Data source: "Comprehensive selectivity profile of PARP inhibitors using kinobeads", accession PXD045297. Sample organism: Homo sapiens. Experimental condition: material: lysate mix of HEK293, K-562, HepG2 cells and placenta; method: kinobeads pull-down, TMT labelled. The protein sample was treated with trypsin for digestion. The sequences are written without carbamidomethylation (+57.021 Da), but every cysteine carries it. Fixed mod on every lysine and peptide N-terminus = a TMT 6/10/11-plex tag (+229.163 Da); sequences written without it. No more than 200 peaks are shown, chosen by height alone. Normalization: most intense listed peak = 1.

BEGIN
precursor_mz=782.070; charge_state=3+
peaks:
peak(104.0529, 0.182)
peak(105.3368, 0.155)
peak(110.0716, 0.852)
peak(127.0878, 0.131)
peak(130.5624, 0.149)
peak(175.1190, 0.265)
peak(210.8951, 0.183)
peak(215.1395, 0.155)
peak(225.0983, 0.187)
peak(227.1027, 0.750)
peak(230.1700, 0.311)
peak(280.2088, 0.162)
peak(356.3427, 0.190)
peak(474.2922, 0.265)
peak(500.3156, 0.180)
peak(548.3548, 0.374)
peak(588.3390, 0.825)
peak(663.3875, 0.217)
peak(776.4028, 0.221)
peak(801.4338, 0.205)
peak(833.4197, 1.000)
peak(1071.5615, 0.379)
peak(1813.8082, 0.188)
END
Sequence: MLNMGGPETLGDVHDFLLR
Reliability: very likely, 90%
Modifications: only the fixed ones; Molecular formula: C100[13C]4H167N26[15N]O30S2; Cleavages seen: 8 of 18; Protein match: Ferrochelatase, mitochondrial (FECH, P22830); Location: 73-91; Taxon: Homo sapiens; Neutral mass: 2343.188 Da; Peptide ends: one end was not made by the enzyme; Stretches of unproven order: M1-L2, M4-G5, P7-L10, G11-H14, F16-L18
Peaks accounted for: immonium M (104.05) | immonium H (110.07) | y1 (175.12) | int(TL) (215.14) | int(PE) (227.10) | whole tag (230.17) | b2 (474.29) | y4 (548.35) | b3 (588.34) | y5 (663.39) | b5 (776.40) | b6 (833.42) | y9 (1071.56)